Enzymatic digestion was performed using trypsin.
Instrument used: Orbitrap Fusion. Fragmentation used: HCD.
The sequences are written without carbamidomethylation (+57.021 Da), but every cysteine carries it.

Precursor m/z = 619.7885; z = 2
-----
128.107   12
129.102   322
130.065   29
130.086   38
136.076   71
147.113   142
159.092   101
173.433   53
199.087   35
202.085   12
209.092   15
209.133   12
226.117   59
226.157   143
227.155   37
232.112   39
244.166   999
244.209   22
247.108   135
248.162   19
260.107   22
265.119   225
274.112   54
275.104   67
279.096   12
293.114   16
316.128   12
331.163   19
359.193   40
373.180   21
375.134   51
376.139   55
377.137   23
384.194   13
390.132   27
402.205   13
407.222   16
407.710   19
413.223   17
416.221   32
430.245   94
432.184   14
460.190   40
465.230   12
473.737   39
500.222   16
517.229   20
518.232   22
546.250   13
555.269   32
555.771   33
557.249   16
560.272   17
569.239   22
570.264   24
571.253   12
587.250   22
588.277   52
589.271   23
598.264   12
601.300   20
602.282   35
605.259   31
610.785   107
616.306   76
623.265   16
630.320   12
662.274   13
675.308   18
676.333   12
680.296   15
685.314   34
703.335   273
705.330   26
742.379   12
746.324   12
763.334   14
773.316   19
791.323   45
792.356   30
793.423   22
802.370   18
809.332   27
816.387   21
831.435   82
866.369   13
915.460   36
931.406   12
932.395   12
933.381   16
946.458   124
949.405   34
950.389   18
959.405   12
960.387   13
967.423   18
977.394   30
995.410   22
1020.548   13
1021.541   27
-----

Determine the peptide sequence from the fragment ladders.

Precursor record: m/z 619.7885 | charge 2+ | neutral mass 1237.562 Da.

Series: y; read from: C-terminus; start: water plus a proton (19.018):
y1 147.113: +128.095 = K
y2 244.166: +97.053 = P
y3 430.245: +186.079 = W
y ion 616.306: +186.061 = a gap consistent with W, or A + D, or E + G
y ion 703.335: +87.029 = S
y ion 831.435: +128.100 = K
y ion 946.458: +115.023 = D
Spacing between the final y ion and MH+: 292.11 = a gap consistent with E + Y

b ions read from the N-terminal end; the starting point is a proton (1.007):
b2 293.114: +292.107 = a gap consistent with E + Y
b ion 623.265: +330.151 = a gap, not read here
b ion 680.296: +57.031 = G
b ion 809.332: +129.036 = E
b ion 995.410: +186.078 = W
Last b ion to MH+ minus water: 225.15 = a gap consistent with K + P

These singly charged ions give only part of the sequence: <292.107>DKSGEWPK.

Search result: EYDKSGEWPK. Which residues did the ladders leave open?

292.107 Da is EY, whose residues add up to 292.106.
Calculated mass 1237.562 Da; observed 1237.562 Da.

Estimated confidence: 99%
Explained peaks:
129.102,y1-H2O
130.086,y1-NH3
136.076,Y immonium
147.113,y1
159.092,W immonium
226.157,y2-H2O
244.166,y2
265.119,a2
275.104,b2-H2O
279.096,int(YD)
293.114,b2
316.128,int(EW)
331.163,int(DKS)
390.132,b3-H2O
407.222,y7-H2O 2+
407.710,y7-NH3 2+
413.223,y3-NH3
416.221,y7 2+
430.245,y3
465.230,y8-NH3 2+
473.737,y8 2+
518.232,b4-H2O
555.269,y9 2+
555.771,y9 2+ iso1
605.259,b5-H2O
610.785,p-H2O 2+
616.306,y5
623.265,b5
662.274,b6-H2O
680.296,b6
703.335,y6
791.323,b7-H2O
809.332,b7
831.435,y7
946.458,y8
977.394,b8-H2O
995.410,b8